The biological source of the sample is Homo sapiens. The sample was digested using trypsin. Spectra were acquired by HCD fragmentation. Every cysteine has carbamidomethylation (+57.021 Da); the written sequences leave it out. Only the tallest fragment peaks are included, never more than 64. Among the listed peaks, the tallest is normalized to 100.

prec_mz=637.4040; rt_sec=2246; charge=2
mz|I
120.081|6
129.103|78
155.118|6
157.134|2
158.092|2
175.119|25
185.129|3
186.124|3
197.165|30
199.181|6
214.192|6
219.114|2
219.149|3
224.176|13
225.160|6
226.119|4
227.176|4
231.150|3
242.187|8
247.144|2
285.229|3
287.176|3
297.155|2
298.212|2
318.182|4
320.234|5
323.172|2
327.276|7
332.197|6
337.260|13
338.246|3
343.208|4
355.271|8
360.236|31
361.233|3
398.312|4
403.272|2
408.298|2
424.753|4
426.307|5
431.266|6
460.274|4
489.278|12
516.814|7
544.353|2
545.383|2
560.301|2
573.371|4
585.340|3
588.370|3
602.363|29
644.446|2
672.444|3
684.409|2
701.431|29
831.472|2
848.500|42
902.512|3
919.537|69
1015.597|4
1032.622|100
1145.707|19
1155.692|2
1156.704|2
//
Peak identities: 175.119 = y1, 360.236 = y3, 489.278 = y4, 602.363 = y5, 701.431 = y6, 848.500 = y7, 424.753 = y7^2, 919.537 = y8, 460.274 = y8^2, 1032.622 = y9, 516.814 = y9^2, 1145.707 = y10, 242.187 = b2, 355.271 = b3, 426.307 = b4, 573.371 = b5, 672.444 = b6, 158.092 = y1-NH3, 343.208 = y3-NH3, 585.340 = y5-NH3, 684.409 = y6-NH3, 831.472 = y7-NH3, 902.512 = y8-NH3, 1015.597 = y9-NH3, 224.176 = b2-H2O, 225.160 = b2-NH3, 337.260 = b3-H2O, 338.246 = b3-NH3, 408.298 = b4-H2O, 214.192 = a2, 327.276 = a3, 398.312 = a4, 545.383 = a5, 644.446 = a6, 157.134 = internal IA-CO, 185.129 = internal IA, 186.124 = internal GK, 199.181 = internal II-CO, 219.114 = internal AF, 219.149 = internal FV-CO, 227.176 = internal II, 247.144 = internal FV, 298.212 = internal IIA, 318.182 = internal AFV, 332.197 = internal IAF, 431.266 = internal IAFV, 120.081 = imm. F
Putative peptide: KIIAFVLEGKR
Confidence: 99%
Competing matches: none
Modifications: none
Elemental formula: C60H104N16O14
Theoretical neutral mass: 1272.7918 Da
Precursor error: +1.3 ppm
Matched intensity: 78%
Bond coverage: 9 of 10
Protein match: Trans-Golgi network integral membrane protein 2 (TGOLN2, O43493)
Position in protein: 408-418
Species: Homo sapiens
Order not shown by the fragments: G9-K10